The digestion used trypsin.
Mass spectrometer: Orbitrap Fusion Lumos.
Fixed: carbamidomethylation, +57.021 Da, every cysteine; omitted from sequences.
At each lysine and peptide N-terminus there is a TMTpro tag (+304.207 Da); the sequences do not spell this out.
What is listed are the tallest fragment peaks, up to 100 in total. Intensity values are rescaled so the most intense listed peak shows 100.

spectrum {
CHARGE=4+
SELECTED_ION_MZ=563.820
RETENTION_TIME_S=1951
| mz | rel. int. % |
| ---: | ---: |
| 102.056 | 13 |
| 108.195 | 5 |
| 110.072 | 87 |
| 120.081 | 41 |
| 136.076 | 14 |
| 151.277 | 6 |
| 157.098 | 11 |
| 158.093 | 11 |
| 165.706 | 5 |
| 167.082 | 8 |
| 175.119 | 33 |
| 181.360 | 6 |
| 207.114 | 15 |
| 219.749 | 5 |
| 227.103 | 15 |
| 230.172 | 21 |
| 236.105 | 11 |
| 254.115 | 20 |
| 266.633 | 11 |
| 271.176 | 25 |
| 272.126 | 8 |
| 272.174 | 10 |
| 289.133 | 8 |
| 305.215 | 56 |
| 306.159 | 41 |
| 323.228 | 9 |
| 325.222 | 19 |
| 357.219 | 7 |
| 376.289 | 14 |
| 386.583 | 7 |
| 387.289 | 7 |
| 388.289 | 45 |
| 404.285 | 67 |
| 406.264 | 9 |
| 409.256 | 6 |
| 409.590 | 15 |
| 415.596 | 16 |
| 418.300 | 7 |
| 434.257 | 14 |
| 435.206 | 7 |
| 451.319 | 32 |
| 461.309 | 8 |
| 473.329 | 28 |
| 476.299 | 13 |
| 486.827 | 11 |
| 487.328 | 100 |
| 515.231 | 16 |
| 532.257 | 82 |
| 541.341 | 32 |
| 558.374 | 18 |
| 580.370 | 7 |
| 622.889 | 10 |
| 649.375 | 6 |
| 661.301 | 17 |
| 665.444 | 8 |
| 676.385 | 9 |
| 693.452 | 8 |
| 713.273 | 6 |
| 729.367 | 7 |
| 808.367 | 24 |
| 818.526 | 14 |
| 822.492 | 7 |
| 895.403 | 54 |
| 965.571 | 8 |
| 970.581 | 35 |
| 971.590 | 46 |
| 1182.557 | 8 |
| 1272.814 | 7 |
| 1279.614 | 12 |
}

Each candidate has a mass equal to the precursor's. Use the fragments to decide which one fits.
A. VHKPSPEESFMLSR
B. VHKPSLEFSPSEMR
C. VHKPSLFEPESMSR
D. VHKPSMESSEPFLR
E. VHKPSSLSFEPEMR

Candidate E.

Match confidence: 0.99
Identified fragments: 102.06 = Imm-E | 110.07 = Imm-H | 120.08 = Imm-F | 158.09 = y1-17 | 175.12 = y1 | 227.10 = int. EP | 254.12 = int. PSS-18 | 266.63 = y4(2+) | 271.18 = b2(2+) | 272.13 = int. PSS | 289.13 = y2-17 | 305.22 = cleaved tag | 306.16 = y2 | 325.22 = b3(3+) | 376.29 = a1 | 386.58 = b5(3+) | 404.29 = b1 | 415.60 = b6(3+) | 435.21 = y3 | 487.33 = b3(2+) | 515.23 = y4-17 | 532.26 = y4 | 541.34 = b2 | 622.89 = b6(2+) | 661.30 = y5 | 808.37 = y6 | 895.40 = y7 | 1182.56 = y10 | 1279.61 = y11